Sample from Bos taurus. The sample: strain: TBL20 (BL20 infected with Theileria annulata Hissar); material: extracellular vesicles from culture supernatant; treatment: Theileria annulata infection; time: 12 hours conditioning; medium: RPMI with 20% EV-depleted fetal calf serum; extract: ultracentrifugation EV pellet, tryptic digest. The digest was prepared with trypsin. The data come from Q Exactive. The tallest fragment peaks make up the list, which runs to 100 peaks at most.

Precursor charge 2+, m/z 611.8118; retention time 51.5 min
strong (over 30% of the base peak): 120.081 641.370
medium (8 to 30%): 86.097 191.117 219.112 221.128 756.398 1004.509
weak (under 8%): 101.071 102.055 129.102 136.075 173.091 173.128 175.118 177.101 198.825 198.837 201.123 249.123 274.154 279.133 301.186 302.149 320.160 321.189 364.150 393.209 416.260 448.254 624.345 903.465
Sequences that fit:
* FATFDPQGALR (prob. 99%)
Elemental formula: C56H83N15O16
Calculated mass: 1221.6142 Da
Precursor error: -4.2 ppm
Intensity explained: 83%
Cleavages seen: 6 of 10
Residues the ladder does not order: F1-A2, P6-Q7, G8-L10
Assigned peaks: 641.37 is y6, 120.08 is F immonium, 191.12 is a2, 219.11 is b2, 756.40 is y7, 221.13 is int(TF-CO), 86.10 is L/I immonium, 1004.51 is y9, 302.15 is b3-H2O, 903.47 is y8, 321.19 is y6++, 175.12 is y1, 101.07 is Q immonium, 624.35 is y6-NH3, 320.16 is b3, 249.12 is int(TF), 416.26 is y4, 173.09 is int(AT), 364.15 is int(TFD)